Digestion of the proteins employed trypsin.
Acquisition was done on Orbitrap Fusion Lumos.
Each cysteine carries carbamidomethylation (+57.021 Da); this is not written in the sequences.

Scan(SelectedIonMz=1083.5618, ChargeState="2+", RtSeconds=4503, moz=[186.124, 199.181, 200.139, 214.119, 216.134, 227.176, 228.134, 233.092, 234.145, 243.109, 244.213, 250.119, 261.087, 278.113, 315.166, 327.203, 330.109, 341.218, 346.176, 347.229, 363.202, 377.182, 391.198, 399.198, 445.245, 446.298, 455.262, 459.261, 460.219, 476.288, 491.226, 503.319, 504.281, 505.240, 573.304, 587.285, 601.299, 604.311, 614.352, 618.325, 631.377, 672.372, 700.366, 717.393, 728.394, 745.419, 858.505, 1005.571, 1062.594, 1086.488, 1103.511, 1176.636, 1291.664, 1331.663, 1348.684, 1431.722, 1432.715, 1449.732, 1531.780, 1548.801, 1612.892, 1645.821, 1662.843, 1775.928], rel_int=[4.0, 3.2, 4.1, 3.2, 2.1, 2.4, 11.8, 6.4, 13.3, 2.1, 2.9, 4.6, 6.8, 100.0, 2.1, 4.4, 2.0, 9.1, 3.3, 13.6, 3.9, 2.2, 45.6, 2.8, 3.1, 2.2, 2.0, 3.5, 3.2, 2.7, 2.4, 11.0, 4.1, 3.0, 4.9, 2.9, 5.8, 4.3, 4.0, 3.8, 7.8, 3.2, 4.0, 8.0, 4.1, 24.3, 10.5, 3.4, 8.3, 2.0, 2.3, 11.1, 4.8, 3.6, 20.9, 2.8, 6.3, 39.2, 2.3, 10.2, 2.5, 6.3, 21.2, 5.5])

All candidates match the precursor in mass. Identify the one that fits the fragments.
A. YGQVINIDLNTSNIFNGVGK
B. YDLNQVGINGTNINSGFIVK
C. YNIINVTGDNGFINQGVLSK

Candidate C. Count the b and y ions that match: 1 for A, 1 for B and 21 for C.

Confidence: 99%
Peak identities: 186.124 -> int(NV-CO), 199.181 -> int(II-CO), 200.139 -> int(NI-CO), 214.119 -> int(NV), 216.134 -> y2-H2O, 227.176 -> int(II), 228.134 -> int(NI), 234.145 -> y2, 243.109 -> int(NQ), 250.119 -> a2, 261.087 -> b2-NH3, 278.113 -> b2, 315.166 -> int(NVT), 327.203 -> int(INV), 341.218 -> int(NII), 347.229 -> y3, 363.202 -> a3, 391.198 -> b3, 399.198 -> int(NQGV), 446.298 -> y4, 455.262 -> int(NIIN), 476.288 -> a4, 503.319 -> y5, 504.281 -> b4, 601.299 -> b5-NH3, 614.352 -> y6-NH3, 618.325 -> b5, 631.377 -> y6, 700.366 -> b6-NH3, 717.393 -> b6, 728.394 -> y7-NH3, 745.419 -> y7, 858.505 -> y8, 1005.571 -> y9, 1062.594 -> y10, 1176.636 -> y11, 1291.664 -> y12, 1331.663 -> y13-NH3, 1348.684 -> y13, 1431.722 -> y14-H2O, 1432.715 -> y14-NH3, 1449.732 -> y14, 1531.780 -> y15-NH3, 1548.801 -> y15, 1662.843 -> y16, 1775.928 -> y17